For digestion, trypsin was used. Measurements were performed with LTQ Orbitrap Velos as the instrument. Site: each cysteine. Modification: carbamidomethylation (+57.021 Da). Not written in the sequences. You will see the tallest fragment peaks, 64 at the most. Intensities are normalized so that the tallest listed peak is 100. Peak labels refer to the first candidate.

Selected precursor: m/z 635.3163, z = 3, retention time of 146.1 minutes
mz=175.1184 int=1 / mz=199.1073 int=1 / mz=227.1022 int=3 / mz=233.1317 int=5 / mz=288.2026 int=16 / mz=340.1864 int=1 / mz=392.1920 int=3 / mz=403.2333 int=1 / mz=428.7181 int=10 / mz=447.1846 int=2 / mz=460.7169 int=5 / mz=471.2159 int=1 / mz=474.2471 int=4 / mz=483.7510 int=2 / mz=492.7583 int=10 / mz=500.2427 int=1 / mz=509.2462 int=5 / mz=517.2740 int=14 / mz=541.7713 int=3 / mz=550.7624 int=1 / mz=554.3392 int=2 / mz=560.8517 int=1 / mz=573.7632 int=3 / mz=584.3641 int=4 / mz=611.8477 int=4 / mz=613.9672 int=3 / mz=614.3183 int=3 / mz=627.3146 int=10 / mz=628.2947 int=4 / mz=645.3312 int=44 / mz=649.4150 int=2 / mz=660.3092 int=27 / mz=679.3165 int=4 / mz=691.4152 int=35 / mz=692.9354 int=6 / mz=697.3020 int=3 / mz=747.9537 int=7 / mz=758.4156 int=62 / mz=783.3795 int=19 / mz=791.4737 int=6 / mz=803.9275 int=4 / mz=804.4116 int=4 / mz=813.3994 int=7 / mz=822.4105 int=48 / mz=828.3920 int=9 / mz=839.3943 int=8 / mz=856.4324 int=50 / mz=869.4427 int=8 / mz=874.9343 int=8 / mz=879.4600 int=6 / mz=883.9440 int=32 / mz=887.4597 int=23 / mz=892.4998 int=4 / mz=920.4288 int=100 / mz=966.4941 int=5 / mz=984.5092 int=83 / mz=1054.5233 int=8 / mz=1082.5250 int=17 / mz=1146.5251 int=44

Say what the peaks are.
y1 at 175.1184; internal-PE-CO at 199.1073; internal-PE at 227.1022; a2 at 233.1317; y2 at 288.2026; internal-PEL at 340.1864; y3 at 403.2333; internal-PFSD at 447.1846; b8^2 at 460.7169; internal-LQND at 471.2159; b4 at 474.2471; y8-H2O^2 at 483.7510; y8^2 at 492.7583; y4-NH3 at 500.2427; b9^2 at 509.2462; y4 at 517.2740; b10^2 at 573.7632; y5-H2O at 627.3146; y5 at 645.3312; y6 at 758.4156; y14-H2O^2 at 813.3994; y14^2 at 822.4105; b8-CH4SO at 856.4324; y7-H2O at 869.4427; y7 at 887.4597; b8 at 920.4288; y8-H2O at 966.4941; y8 at 984.5092; b10-CH4SO at 1082.5250; b10 at 1146.5251

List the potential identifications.
M(+15.99)IGRPFSDPELQNDLR, probability 0.99

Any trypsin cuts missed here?
No.

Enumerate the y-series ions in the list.
y1, y2, y3, y4, y5, y6, y7, y8 and y14.